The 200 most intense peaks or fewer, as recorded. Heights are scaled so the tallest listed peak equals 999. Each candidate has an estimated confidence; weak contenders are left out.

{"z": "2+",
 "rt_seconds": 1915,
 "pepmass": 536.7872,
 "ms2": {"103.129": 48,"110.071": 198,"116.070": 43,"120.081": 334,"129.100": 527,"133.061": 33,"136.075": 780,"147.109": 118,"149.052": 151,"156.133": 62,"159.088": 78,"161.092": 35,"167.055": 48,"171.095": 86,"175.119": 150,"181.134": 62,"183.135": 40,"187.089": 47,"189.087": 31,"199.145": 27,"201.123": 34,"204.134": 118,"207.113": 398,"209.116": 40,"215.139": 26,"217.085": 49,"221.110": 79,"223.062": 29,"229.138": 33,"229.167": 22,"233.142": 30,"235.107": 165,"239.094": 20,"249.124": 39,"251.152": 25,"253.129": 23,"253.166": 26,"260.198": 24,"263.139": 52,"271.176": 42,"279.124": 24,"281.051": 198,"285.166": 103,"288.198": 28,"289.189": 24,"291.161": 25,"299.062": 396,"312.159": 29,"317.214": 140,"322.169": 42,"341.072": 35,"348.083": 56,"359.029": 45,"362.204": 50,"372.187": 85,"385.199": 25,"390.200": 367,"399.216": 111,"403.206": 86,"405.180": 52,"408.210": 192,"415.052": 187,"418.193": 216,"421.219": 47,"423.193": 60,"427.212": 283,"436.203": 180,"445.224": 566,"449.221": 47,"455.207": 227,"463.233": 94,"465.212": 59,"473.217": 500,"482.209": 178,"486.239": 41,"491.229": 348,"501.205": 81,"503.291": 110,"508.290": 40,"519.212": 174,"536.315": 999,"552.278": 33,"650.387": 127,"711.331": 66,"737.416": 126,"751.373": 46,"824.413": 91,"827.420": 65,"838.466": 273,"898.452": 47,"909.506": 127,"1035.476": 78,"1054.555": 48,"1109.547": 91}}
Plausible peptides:
  YATSFSVLGK: strong
Modified residues: none
Monoisotopic mass: 1071.5601 Da
Precursor mass error: -0.2 ppm
Bonds covered: 6 of 9
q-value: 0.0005
Cleavage: one end was not made by the enzyme
Fragment ions: F immonium = 120.081; y1-H2O = 129.100; Y immonium = 136.075; y2 = 204.134; a2 = 207.113; b2 = 235.107; y3 = 317.214; b4-H2O = 405.180; b4 = 423.193; y6 = 650.387; y7 = 737.416; y8 = 838.466; y9 = 909.506

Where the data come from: Digestion of the proteins employed trypsin.